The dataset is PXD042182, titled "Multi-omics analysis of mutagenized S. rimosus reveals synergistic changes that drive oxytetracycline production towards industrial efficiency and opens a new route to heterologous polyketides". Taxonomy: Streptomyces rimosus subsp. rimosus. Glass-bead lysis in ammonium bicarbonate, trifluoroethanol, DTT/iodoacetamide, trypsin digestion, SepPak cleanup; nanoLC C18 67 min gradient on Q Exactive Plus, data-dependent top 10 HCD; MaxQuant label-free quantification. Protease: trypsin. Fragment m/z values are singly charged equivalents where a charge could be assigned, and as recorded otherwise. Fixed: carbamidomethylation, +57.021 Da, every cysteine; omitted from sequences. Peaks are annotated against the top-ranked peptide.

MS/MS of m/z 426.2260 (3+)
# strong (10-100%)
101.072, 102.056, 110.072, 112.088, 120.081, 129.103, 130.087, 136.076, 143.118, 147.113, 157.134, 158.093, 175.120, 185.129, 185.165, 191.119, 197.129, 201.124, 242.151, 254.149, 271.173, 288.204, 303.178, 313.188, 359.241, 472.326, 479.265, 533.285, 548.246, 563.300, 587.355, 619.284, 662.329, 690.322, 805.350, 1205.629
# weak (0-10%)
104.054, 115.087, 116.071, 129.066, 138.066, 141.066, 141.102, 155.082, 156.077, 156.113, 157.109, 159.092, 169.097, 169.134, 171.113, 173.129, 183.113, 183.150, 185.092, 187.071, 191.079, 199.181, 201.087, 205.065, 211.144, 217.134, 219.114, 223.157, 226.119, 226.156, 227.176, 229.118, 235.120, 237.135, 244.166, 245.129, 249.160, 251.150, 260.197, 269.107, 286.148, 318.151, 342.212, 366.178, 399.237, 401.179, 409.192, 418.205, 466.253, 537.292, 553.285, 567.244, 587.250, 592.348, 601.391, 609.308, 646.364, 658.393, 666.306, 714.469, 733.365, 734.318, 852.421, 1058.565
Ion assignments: y1 +R (175.120), y2 +L (288.204), y3 +A (359.241), y4 +L (472.326), y5 +D (587.355), y6 +A (658.393), y9 +RED (1058.565), y10 +F (1205.629), b2 +AF (219.114), b5 +RED (619.284), b6 +A (690.322), b7 +D (805.350), y1-H2O (157.109), y1-NH3 (158.093), y3-NH3 (342.212), a2 (191.119), a6 (662.329), int. RED (401.179), int. FRED (548.246), immonium E (102.056), immonium R-NH3 (112.088), immonium F (120.081)
Candidates:
1. AFREDADLALR [99%]
PTMs: none | Chemical formula: C55H89N17O18 | Error: -0.8 ppm | Backbone bonds with an ion: 8 of 10 | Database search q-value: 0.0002 | From protein: Glycosyl transferase family 2 (SRIMR7_08420, A0ABY3YVV1) | Protein positions: 176-186 | Order not shown by the fragments: R3-D5